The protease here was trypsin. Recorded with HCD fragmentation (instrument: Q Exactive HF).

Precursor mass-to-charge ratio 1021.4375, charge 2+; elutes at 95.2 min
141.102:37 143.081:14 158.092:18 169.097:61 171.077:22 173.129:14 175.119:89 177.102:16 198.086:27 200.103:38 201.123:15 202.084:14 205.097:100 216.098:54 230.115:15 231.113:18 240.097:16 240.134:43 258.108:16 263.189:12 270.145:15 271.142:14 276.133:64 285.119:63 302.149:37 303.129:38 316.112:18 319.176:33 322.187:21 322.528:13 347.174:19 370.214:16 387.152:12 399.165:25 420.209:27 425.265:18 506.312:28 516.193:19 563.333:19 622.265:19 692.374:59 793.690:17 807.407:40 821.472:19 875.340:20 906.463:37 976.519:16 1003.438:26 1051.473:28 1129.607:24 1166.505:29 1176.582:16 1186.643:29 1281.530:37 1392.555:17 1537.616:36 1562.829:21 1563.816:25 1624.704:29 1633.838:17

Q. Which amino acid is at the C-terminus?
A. Arginine, i.e. R.

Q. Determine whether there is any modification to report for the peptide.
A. No.

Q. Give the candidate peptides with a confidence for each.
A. FGAAASGAQDDEDDEQLFR
Certainty: confident, 99%

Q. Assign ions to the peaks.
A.
- b2, 205.10
- y1, 175.12
- b3, 276.13
- y5, 692.37
- internal ASG, 216.10
- y6, 807.41
- internal GAA, 200.10
- y10, 1281.53
- y13, 1537.62
- a4, 319.18
- y14, 1624.70
- y9, 1166.51
- y8, 1051.47
- internal ASG-H2O, 198.09
- y2, 322.19
- y4, 563.33
- b4, 347.17
- y1-NH3, 158.09
- y11-NH3, 1392.56
- a2, 177.10
- internal AAS, 230.12
- internal GAAA, 271.14

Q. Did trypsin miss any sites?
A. The peptide contains none.